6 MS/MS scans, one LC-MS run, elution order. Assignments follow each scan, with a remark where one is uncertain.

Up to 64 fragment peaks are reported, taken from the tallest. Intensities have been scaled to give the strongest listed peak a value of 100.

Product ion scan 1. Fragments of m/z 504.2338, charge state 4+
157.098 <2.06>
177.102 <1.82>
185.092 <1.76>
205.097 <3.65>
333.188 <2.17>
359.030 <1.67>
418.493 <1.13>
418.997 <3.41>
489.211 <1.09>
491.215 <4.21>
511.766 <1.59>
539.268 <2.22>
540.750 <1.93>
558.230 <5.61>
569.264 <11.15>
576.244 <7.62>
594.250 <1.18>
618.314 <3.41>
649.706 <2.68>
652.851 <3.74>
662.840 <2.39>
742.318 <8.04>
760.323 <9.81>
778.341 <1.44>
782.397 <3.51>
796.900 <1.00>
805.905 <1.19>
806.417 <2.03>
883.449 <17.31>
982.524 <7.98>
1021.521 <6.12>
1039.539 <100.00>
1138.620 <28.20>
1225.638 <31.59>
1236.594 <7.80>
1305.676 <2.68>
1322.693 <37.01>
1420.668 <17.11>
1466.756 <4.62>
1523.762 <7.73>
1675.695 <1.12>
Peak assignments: 333.188 = y3 +TGR; 491.215 = y8^2+; 540.750 = y9^2+ +V; 569.264 = y10^2+ +G; 1236.594 = y11 +V; 1420.668 = y13 +PS; 205.097 = b2 +FG; 594.250 = b7; 778.341 = b9 +PS; 539.268 = y5-H3PO4; 782.397 = y7-H3PO4; 883.449 = y8-H3PO4; 982.524 = y9-H3PO4; 1039.539 = y10-H3PO4; 1138.620 = y11-H3PO4; 1225.638 = y12-H3PO4; 1322.693 = y13-H3PO4; 1466.756 = y15-H3PO4; 1523.762 = y16-H3PO4; 805.905 = y17-H3PO4^2+; 489.211 = b6-H2O; 576.244 = b7-H2O; 760.323 = b9-H2O; 177.102 = a2; 157.098 = int. VG; 185.092 = int. SP
Candidates:
1) FGTSGGSPSVGVTSRHS[Phospho]TGR [possible, 50%]
2) FGTSGGSPSVGVTS[Phospho]RHSTGR [unlikely, 35%]
3) FGTSGGSPSVGVT[Phospho]SRHSTGR [unlikely, 5%]
Same sequence; the site is what is uncertain.

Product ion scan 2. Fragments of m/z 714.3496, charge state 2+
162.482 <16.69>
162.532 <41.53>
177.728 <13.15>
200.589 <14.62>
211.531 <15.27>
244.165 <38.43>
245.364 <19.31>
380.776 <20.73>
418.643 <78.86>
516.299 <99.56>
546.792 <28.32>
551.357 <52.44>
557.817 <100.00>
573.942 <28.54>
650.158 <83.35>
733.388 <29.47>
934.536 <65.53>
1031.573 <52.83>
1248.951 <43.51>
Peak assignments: 244.165 = y2 +PK; 551.357 = y5 +PPI; 934.536 = y10; 1031.573 = y11 +P; 516.299 = y11^2+; 557.817 = y12-H3PO4^2+
Candidates:
1) SQT[Phospho]PPGGATPPIPK [likely, 75%]
2) S[Phospho]QTPPGGATPPIPK [unlikely, 10%]
Same sequence; the site is what is uncertain.

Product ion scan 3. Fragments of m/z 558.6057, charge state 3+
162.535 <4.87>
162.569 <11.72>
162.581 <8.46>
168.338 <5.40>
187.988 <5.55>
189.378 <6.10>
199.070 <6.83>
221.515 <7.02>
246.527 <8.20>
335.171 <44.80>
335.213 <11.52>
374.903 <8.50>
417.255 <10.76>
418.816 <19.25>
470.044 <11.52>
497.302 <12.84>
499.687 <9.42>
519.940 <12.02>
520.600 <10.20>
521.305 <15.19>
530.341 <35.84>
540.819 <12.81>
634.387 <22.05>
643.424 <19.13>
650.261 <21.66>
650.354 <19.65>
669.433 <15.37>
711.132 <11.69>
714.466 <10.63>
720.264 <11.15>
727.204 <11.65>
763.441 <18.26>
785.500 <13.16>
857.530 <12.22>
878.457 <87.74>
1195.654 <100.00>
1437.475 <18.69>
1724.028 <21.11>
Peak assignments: 417.255 = y3 +NRK; 530.341 = y4 +L; 643.424 = y5 +L; 714.466 = y6 +A; 785.500 = y7 +A; 497.302 = y9^2+ +HA; 540.819 = y10^2+ +S; 1195.654 = y11 +D; 199.070 = b2 +[Gln->pyro-Glu]-QS
Candidates:
1) [Gln->pyro-Glu]-QSS[Phospho]LDSHAAALLNRK [likely, 80%]
2) [Gln->pyro-Glu]-QS[Phospho]SLDSHAAALLNRK [unlikely, 15%]
Same sequence; the site is what is uncertain.

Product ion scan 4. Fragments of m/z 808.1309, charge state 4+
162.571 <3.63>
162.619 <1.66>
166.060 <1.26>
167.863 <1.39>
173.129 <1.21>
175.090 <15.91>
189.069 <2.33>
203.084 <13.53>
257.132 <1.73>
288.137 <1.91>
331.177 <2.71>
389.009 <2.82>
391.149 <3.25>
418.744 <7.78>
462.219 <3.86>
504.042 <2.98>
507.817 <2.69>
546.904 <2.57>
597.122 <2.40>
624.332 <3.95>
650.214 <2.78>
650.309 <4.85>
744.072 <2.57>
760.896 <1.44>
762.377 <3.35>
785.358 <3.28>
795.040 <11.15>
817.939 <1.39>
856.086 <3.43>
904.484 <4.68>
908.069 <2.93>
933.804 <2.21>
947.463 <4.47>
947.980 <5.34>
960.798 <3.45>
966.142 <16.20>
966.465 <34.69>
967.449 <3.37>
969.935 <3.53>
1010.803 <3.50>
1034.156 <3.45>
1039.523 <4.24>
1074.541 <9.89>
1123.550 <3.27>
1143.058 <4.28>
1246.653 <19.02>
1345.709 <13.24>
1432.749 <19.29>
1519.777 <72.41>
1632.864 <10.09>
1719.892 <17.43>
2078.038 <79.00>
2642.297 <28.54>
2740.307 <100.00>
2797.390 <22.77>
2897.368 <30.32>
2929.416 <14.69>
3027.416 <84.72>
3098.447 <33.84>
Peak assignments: 1246.653 = y13; 1345.709 = y14 +V; 1432.749 = y15 +S; 1519.777 = y16 +S; 1632.864 = y17 +I; 1719.892 = y18 +S; 2078.038 = y22; 1039.523 = y22^2+; 2740.307 = y28; 3027.416 = y31 +MGV; 3098.447 = y32 +A; 203.084 = b2 +MA; 391.149 = b4 +MG; 1143.058 = y24-NH3^2+; 2642.297 = y28-H3PO4; 2929.416 = y31-H3PO4; 967.449 = b10-H3PO4; 175.090 = a2; 189.069 = int. MG; 288.137 = int. MGV
Candidates:
1) MAMGVSS[Phospho]LAHSPSSSSISSVSSVASSVGGRPSR [unlikely, 30%]
2) MAMGVSSLAHS[Phospho]PSSSSISSVSSVASSVGGRPSR [unlikely, 30%]
3) MAMGVS[Phospho]SLAHSPSSSSISSVSSVASSVGGRPSR [unlikely, 25%]
Same sequence; the site is what is uncertain.

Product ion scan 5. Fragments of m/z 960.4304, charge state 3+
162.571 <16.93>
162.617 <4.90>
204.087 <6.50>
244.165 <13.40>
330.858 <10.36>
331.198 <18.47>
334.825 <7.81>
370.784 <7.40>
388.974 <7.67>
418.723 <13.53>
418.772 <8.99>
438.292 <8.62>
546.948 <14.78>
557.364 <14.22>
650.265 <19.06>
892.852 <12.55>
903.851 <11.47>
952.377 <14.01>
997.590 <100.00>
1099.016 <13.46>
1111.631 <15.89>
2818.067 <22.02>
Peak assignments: 244.165 = y2 +PK; 331.198 = y3 +S; 557.364 = y5 +LL; 997.590 = y9; 1111.631 = y10 +N; 892.852 = b16-H3PO4^2+
Candidates:
1) TC[Carbamidomethyl]NAS[Phospho]C[Carbamidomethyl]HNLNEATTNNPTEILLSPK [unlikely, 25%]
2) TC[Carbamidomethyl]NASC[Carbamidomethyl]HNLNEAT[Phospho]TNNPTEILLSPK [unlikely, 15%]
3) T[Phospho]C[Carbamidomethyl]NASC[Carbamidomethyl]HNLNEATTNNPTEILLSPK [unlikely, 15%]
4) TC[Carbamidomethyl]NASC[Carbamidomethyl]HNLNEATT[Phospho]NNPTEILLSPK [unlikely, 5%]
Same sequence; the site is what is uncertain.

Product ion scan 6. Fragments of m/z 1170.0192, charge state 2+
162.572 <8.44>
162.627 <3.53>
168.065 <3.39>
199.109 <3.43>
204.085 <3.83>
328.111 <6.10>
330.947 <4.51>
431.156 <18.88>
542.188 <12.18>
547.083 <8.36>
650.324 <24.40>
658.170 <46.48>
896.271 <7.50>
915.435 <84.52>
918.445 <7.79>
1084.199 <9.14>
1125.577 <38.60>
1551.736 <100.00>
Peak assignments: 915.435 = y8; 1125.577 = y10 +PL; 1551.736 = y14; 658.170 = b5-NH3; 328.111 = int. PDD
Candidates:
1) QSSY[Phospho]EIPDDVPLPPGWEMAK [unlikely, 25%]
2) QSS[Phospho]YEIPDDVPLPPGWEMAK [unlikely, 20%]
3) QS[Phospho]SYEIPDDVPLPPGWEMAK [unlikely, 15%]
Same sequence; the site is what is uncertain.

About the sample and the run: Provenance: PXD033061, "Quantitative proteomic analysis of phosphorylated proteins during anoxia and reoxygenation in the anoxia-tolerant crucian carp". Source organism: Carassius carassius. The study asks how protein phosphorylation in the brain and liver of the anoxia-tolerant crucian carp changes during anoxia and reoxygenation. Fish were kept 5 days in normoxia, 5 days in anoxia, or 5 days in anoxia followed by 1 day of reoxygenation, and phosphopeptides were quantified label-free. This deposit holds only brain runs. The sample: material: brain; extract: phosphopeptides (TiO2 enrichment). Enzyme used for proteolysis: trypsin. Acquired on Q Exactive.